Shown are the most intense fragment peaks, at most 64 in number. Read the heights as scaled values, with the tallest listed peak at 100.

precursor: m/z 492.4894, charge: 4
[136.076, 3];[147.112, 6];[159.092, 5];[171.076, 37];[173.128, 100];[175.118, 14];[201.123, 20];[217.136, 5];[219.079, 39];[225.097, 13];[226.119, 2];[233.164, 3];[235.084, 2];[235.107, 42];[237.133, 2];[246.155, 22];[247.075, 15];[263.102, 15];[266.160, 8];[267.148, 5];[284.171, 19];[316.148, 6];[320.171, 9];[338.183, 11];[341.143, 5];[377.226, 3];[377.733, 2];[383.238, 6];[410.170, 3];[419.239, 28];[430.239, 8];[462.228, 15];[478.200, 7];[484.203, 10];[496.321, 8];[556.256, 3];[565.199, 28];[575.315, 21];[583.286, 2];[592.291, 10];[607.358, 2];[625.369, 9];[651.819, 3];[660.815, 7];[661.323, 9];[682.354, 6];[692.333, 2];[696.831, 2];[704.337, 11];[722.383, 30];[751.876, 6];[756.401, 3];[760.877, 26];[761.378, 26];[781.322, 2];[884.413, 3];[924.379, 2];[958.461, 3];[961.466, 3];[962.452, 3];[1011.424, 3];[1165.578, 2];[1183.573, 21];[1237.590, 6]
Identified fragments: {"y1": 147.112, "a2": 173.128, "b2": 201.123, "y2-H2O": 266.160, "y2-NH3": 267.148, "y2": 284.171, "b3": 316.148, "int. LSH-H2O": 320.171, "int. LSH": 338.183, "int. PQD": 341.143, "y3": 383.238, "int. HPQD": 478.200, "y4": 496.321, "y10-H2O++": 583.286, "y10++": 592.291, "y5-H2O": 607.358, "y5": 625.369, "y11-H2O++": 651.819, "y11++": 660.815, "y11++ isotope": 661.323, "y12++": 704.337, "y13-H2O++": 751.876, "y6": 756.401, "y13++": 760.877, "y13++ isotope": 761.378, "y8": 958.461, "y10-H2O": 1165.578, "y10": 1183.573}
Proposed sequence: SLDMLSHPQDSMELVHK - 99%
Modified residues: none
Chemical formula: C83H135N23O28S2
Theoretical neutral mass: 1965.9288 Da
Matched intensity: 47%
Source protein: Cytoplasmic dynein 1 intermediate chain 2 (DYNC1I2, Q13409)
Observed mass: 1965.928 Da
Residues whose order the peaks leave open: S1-L2, P8-Q9, D10-S11

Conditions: Taxonomy: Homo sapiens. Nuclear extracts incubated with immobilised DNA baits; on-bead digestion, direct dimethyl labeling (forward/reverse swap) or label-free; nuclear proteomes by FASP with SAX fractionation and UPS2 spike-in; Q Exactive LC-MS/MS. Sample details: strain: K562; treatment: none (nuclear proteome); extract: nuclear extract, FASP digest; method: label-free, SAX fractionation; fraction: SAX pH 6. The peptide ions were fragmented by HCD.